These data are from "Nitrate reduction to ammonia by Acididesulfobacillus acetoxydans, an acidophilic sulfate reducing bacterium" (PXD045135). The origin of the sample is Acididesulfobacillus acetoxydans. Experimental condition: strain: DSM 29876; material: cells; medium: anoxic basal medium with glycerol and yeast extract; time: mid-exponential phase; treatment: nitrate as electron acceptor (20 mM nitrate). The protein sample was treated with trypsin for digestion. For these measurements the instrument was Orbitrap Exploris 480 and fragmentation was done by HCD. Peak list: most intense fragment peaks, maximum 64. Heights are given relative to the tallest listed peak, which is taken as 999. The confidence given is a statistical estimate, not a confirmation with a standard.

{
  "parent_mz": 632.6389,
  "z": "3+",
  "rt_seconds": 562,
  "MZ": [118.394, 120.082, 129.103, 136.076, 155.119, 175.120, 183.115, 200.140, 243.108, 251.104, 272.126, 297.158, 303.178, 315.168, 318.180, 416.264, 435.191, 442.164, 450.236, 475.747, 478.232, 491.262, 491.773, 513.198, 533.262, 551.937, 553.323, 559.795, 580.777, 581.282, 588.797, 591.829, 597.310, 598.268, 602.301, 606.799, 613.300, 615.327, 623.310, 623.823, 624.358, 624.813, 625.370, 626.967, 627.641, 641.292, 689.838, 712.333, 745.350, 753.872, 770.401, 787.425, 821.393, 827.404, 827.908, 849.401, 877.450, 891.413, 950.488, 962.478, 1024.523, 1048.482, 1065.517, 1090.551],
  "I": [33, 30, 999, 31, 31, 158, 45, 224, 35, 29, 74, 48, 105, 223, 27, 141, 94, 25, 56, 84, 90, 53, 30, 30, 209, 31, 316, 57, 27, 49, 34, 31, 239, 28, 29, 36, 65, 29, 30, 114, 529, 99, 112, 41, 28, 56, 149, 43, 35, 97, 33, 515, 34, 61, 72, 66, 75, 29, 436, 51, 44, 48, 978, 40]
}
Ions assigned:
| m/z | ion |
|---|---|
| 120.08 | immonium F |
| 175.12 | y1 |
| 243.11 | b3 |
| 491.26 | y8^2 |
| 551.94 | y13^3 |
| 559.80 | y9^2 |
| 626.97 | p-NH3^3 |
| 689.84 | y11^2 |
| 745.35 | y12-NH3^2 |
| 753.87 | y12^2 |
| 827.40 | y13^2 |
| 827.91 | y13^2 M+1 |
Shortlist: {"AGNFQMEHPSHSERLR": "90%"}
Chemical formula: C79H122N28O25S | Monoisotopic mass: 1894.8857 Da | Mass error: +4.9 ppm | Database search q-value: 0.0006 | Residues whose order the peaks leave open: A1-N3, M6-E7, P9-L15